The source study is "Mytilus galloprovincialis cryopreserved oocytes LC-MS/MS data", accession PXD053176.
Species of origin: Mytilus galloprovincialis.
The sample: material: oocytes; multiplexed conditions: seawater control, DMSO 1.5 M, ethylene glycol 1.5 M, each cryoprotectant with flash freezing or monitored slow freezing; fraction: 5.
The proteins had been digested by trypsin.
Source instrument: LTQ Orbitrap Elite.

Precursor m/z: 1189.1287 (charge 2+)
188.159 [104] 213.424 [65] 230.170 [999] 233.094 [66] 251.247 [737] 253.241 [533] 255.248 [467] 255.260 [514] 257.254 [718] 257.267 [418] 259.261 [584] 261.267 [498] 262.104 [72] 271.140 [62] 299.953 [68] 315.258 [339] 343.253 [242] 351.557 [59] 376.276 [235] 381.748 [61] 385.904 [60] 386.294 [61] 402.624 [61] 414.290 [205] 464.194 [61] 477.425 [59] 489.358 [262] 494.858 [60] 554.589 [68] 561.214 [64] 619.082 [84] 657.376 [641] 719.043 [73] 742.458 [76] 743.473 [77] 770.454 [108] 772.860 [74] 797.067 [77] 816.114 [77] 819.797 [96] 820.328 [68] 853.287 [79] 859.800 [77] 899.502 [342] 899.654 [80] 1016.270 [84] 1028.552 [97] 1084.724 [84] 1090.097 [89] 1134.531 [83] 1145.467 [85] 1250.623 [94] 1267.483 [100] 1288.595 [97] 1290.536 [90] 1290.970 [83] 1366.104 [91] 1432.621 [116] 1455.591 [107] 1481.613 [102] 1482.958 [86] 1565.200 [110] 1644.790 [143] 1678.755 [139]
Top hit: (+229.16)-IAQDLEMYGVNYFDIK(+229.16)
P(correct): 99%
Calculated mass: 2376.2441 Da
Precursor error: -0.5 ppm
Intensity explained: 32%
Backbone bonds with an ion: 9 of 15
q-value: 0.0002
From protein: Radixin (MGAL_10B004859, A0A8B6D723)
Order not shown by the fragments: Q3-D4, M7-G9, N11-D14
Matched peaks:
mz,ion
230.170,tag ion
271.140,internal-GVN
315.258,a1+
343.253,b1+
376.276,y1+
386.294,a2+
414.290,b2+
489.358,y2+
657.376,b4+
742.458,a5+
770.454,b5+
899.502,b6+
1028.552,y6+
1250.623,b9+